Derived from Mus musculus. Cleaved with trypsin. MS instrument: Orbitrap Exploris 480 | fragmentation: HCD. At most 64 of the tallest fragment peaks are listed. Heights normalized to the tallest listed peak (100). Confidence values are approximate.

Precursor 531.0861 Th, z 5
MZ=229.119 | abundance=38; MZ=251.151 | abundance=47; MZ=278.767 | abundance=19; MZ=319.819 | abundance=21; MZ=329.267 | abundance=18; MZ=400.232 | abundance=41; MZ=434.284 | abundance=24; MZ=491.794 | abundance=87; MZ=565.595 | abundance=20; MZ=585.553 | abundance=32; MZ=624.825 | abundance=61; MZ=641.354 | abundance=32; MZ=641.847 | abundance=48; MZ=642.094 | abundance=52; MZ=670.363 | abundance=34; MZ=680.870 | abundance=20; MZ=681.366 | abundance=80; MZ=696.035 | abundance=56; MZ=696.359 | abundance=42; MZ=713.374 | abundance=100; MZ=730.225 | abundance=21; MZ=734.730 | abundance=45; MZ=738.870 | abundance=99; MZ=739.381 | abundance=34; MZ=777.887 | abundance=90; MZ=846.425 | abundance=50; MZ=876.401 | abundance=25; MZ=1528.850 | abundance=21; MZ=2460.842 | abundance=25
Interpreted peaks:
mz,ion
400.232,y3 +PQR
434.284,y7 2+
491.794,y8 2+ +D
641.354,y11 2+ +PSD
713.374,y13 2+ +SG
777.887,y14 2+ +E
846.425,y15 2+ +H
734.730,y20 3+
Ranked matches: {"AQLHVQGLLHESGPSDDRIVVPQR": "strong, 90%"}
Modified residues: none; Precursor error: +0.1 ppm; Explained intensity: 37%; Source protein: Protein spinster homolog 1 (Spns1, Q8R0G7); Residues: 492-515; Order taken from the database: A1-H4, V5-L9, S12-G13, P14-D16, R18-V21, P22-R24